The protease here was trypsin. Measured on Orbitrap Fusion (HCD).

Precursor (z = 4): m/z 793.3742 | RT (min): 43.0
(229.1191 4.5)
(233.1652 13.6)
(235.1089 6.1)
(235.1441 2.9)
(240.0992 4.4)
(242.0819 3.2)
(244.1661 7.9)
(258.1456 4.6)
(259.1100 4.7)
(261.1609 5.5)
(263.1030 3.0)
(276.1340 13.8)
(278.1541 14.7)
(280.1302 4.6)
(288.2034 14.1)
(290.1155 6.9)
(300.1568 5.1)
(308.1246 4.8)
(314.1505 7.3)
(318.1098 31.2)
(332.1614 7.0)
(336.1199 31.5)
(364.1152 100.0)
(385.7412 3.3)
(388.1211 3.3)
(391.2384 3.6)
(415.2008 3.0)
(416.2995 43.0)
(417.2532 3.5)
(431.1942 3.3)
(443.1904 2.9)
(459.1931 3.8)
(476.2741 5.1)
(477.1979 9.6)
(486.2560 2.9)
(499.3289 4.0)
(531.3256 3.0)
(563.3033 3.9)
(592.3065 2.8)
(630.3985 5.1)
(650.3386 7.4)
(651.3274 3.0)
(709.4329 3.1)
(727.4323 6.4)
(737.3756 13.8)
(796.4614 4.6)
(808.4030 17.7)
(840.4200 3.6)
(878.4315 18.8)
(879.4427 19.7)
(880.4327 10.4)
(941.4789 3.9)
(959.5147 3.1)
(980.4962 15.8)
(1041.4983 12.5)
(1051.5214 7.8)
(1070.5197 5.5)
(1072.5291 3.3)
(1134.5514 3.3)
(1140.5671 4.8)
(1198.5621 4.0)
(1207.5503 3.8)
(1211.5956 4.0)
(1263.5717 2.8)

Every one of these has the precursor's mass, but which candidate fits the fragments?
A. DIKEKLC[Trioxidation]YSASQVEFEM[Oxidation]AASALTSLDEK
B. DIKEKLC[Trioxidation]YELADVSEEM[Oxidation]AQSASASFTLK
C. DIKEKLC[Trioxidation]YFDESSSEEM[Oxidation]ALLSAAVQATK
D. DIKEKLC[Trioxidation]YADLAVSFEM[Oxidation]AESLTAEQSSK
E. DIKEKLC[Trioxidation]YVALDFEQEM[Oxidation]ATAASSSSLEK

Candidate E: DIKEKLC[Trioxidation]YVALDFEQEM[Oxidation]ATAASSSSLEK.

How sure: 90%
Fragment ions: 229.1191 b(2) | 258.1456 y(2)-H2O | 300.1568 int(ALD) | 476.2741 y(4) | 486.2560 b(4) | 563.3033 y(5) | 650.3386 y(6) | 709.4329 b(6)-H2O | 727.4323 b(6) | 737.3756 y(7) | 808.4030 y(8) | 878.4315 b(7) | 879.4427 y(9) | 980.4962 y(10) | 1041.4983 b(8) | 1051.5214 y(11) | 1140.5671 b(9) | 1198.5621 y(12) | 1211.5956 b(10)